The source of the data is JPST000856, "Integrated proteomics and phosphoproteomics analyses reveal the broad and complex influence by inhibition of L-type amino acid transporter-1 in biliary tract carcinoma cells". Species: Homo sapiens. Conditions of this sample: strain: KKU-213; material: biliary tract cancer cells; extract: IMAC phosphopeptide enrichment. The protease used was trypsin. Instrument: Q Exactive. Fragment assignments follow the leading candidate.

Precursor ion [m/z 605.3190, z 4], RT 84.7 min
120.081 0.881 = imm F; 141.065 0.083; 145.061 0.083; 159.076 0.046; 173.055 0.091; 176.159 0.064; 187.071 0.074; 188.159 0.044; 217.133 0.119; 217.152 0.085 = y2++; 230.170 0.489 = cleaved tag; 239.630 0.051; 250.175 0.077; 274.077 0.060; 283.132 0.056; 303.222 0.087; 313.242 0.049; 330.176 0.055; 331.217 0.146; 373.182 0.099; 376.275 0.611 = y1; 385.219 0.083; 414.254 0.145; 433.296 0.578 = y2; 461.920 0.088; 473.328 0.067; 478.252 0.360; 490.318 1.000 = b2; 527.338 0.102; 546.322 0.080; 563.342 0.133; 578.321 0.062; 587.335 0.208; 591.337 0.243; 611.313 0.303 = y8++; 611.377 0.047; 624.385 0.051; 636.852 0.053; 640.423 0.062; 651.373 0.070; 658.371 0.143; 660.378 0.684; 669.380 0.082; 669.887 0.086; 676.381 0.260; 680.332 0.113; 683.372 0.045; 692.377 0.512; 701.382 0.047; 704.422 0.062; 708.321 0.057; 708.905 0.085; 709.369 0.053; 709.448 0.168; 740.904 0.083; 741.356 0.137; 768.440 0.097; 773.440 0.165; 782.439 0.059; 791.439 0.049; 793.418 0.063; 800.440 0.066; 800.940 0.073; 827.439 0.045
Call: [+229.1629]-IFHIVENDLY[+79.9663]IDFGGK[+229.1629] (prob. 45%)